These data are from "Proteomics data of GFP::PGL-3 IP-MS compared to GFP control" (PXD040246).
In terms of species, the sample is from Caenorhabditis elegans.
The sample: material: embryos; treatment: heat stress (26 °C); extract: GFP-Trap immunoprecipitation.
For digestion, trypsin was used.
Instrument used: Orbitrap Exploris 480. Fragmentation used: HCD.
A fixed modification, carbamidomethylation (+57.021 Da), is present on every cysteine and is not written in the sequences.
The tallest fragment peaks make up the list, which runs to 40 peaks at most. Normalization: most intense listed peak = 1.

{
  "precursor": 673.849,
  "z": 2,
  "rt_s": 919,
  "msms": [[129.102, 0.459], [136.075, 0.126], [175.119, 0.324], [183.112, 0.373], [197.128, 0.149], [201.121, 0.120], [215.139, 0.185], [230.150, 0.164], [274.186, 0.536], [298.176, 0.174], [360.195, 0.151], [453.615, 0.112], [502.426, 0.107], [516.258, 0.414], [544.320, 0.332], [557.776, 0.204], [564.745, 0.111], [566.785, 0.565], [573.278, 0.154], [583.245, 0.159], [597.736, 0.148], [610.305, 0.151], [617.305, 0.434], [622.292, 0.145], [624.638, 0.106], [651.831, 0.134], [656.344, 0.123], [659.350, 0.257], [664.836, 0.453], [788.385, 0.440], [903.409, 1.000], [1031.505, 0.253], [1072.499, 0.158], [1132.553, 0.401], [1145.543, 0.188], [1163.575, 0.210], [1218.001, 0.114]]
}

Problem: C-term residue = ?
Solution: The residue is arginine (R).

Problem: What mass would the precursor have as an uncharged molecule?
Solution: From (m/z − 1.00728) × 2 we get 1345.683 Da.

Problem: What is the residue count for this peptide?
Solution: It contains 12 residues.

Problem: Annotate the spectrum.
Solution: 175.119 (y1), 197.128 (b2-H2O), 215.139 (b2), 230.150 (internal-TK), 298.176 (b3-H2O), 360.195 (y3), 516.258 (y9++), 544.320 (y5), 557.776 (y10-H2O++), 566.785 (y10++), 617.305 (y11++), 659.350 (y6), 664.836 (p-H2O++), 788.385 (y7), 903.409 (y8), 1031.505 (y9), 1132.553 (y10)

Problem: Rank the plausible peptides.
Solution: LTTKDEDAIANR
Estimated confidence: near certain
Also possible: none

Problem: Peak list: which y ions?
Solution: y1, y3, y5, y6, y7, y8, y9, y10 and y11.

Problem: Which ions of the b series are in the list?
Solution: b2.